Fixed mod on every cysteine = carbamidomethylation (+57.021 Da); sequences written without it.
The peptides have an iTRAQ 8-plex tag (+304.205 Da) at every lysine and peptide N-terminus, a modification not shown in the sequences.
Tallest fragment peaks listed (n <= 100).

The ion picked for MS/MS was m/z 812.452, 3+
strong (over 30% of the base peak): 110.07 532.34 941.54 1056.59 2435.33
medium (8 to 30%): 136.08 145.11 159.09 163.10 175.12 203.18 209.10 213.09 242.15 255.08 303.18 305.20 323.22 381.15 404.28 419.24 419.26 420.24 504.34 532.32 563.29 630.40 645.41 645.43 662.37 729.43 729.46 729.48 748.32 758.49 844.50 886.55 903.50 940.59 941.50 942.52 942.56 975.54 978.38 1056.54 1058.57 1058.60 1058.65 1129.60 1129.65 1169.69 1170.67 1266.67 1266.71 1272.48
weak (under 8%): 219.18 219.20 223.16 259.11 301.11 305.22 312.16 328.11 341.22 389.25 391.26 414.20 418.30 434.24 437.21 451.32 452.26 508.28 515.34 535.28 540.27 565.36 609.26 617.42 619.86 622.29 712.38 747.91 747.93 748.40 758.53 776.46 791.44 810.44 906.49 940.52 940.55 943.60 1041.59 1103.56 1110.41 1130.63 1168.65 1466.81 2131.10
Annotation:
y1+	175.12
y3+	389.25
y5+	630.40
y6+	729.46
y7+	844.50
y8+	941.54
y9+	1056.59
b1+	419.26
b2+	532.34
b3+	645.43
b5+	886.55
b6+	943.60
b7+	1058.60
b8+	1129.65
b9+	1266.71
b11++	747.91
b14++	903.50
b7-NH3+	1041.59
a1+	391.26
a2+	504.34
a3+	617.42
int(QGD)	301.11
int(PN(+0.98)V)	312.16
int(VLQ)	341.22
int(LQGD)	414.20
int(DAHI)	437.21
imm H	110.07
Candidates, best first:
  NLILQGDAHIDPN(+0.98)VLQLTR: near certain, 98%
Calculated mass: 2434.3487 Da; Precursor neutral mass: 2434.334 Da; Order not shown by the fragments: L4-Q5, L15-Q16, L17-T18

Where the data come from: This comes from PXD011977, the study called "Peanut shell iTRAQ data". In terms of species, the sample is from Arachis hypogaea. Conditions of this sample: run type: fraction series; material: shell; extract: high-pH reversed-phase peptide fraction; itraq channels: mixed treatment conditions. The peptides result from digestion with trypsin. The data come from TripleTOF 5600.